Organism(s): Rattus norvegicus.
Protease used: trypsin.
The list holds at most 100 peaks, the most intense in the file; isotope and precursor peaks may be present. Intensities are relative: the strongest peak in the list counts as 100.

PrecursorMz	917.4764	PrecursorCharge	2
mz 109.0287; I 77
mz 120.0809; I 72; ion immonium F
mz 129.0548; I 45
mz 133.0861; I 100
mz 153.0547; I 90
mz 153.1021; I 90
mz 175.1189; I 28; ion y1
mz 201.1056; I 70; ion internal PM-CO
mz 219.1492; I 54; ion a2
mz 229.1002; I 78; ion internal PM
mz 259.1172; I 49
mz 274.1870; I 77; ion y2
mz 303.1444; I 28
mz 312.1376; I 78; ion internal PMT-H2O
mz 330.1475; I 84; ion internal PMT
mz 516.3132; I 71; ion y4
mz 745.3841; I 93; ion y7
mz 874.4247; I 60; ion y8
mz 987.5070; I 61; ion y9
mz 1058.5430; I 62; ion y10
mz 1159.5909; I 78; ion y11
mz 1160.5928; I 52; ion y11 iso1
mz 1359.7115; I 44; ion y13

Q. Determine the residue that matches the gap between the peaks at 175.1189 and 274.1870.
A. Gap of 99.0681 observed, consistent with residue mass 99.0684 for valine (V).

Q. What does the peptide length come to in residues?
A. Peptide length = 17 residues.

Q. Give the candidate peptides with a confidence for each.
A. VFPMTVTALEGGDLEVR [0.99]

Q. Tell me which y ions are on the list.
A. y1, y2, y4, y7, y8, y9, y10, y11 and y13.

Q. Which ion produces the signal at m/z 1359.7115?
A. m/z 1359.7115 = y13; the last 13 residues (TVTALEGGDLEVR), charge 1+.